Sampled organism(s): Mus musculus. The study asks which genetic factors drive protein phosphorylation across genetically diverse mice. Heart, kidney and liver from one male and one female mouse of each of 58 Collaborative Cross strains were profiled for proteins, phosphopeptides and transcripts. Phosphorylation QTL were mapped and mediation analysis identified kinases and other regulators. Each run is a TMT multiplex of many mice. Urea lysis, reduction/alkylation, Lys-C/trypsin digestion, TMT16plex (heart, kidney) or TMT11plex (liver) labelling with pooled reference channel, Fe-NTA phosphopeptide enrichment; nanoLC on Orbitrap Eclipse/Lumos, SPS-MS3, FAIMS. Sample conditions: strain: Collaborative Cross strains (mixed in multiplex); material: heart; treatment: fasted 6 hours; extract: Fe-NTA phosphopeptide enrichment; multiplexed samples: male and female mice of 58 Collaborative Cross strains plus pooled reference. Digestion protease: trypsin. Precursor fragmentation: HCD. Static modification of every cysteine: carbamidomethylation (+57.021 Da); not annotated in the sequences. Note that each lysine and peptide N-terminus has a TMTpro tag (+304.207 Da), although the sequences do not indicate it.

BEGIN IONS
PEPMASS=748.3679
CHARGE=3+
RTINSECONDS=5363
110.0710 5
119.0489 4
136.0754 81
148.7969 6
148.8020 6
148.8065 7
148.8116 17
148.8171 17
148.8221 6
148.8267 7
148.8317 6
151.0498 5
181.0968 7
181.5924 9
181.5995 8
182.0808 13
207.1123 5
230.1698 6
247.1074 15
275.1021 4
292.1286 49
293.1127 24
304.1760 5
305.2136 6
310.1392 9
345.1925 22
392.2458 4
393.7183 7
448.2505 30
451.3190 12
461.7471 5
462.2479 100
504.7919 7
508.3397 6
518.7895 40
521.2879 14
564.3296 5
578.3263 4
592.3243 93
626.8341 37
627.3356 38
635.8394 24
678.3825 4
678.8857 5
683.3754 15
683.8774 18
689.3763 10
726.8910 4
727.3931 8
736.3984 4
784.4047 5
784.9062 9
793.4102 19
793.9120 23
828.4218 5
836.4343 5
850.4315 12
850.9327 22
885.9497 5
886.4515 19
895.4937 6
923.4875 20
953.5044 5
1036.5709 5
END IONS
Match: SEAPPHIFSISDNAYQY
Confidence in the match: 0.99
Runners-up: none
Theoretical neutral mass: 2242.0867 Da | Precursor error: -2.2 ppm | Explained intensity: 72% | Bond coverage: 12 of 16 | Specificity: one end was not made by the enzyme | Stretches of unproven order: P5-H6, F8-S9, I10-D12
Labelled peaks:
110.0710: imm. H
136.0754: imm. Y
182.0808: y(1)
292.1286: y(2)-H2O
293.1127: y(2)-NH3
305.2136: tag ion
310.1392: y(2)
392.2458: b(1)
462.2479: b(6)^2
518.7895: b(7)^2
521.2879: b(2)
564.3296: a(3)
592.3243: b(3)
626.8341: b(9)-H2O^2
627.3356: b(9)-H2O^2 isotope
635.8394: b(9)^2
683.3754: b(10)-H2O^2
683.8774: b(10)-H2O^2 isotope
689.3763: b(4)
726.8910: b(11)-H2O^2
784.4047: b(12)-H2O^2
784.9062: b(12)-H2O^2 isotope
793.4102: b(12)^2
793.9120: b(12)^2 isotope
850.4315: b(13)^2
850.9327: b(13)^2 isotope
885.9497: b(14)^2
895.4937: a(6)
923.4875: b(6)
1036.5709: b(7)